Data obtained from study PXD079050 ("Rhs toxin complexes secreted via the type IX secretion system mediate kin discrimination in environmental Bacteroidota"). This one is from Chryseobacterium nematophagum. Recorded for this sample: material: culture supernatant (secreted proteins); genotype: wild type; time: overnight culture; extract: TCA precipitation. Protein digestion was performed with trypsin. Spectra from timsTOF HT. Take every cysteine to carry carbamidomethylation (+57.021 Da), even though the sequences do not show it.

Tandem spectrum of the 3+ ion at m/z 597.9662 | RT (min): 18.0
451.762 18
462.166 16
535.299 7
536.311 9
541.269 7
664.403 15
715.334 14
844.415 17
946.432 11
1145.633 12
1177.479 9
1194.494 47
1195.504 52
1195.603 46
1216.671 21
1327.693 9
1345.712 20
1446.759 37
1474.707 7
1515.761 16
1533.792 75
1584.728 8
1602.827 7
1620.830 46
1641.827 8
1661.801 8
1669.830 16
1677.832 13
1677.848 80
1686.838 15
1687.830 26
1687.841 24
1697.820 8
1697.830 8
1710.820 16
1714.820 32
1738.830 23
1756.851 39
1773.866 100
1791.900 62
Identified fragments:
y4 536.31
y5 664.40
y7(2+) 451.76
y9 1145.63
y10 1216.67
y11 1345.71
y12 1446.76
y13 1533.79
y14 1620.83
y15 1677.85
y11-H2O 1327.69
y14-H2O 1602.83
prec 1791.90
Potential peptides: {"NGSSTEAKDTHKFIEK": 0.99}
Mods: none
Monoisotopic mass: 1790.8799 Da
Mass error: -1.7 ppm
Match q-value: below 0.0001
Protein: Lipoprotein (D1632_13195, A0A3M7L8L6)
Organism: Chryseobacterium nematophagum
Residues the ladder does not order: K8-D9, T10-H11, F13-K16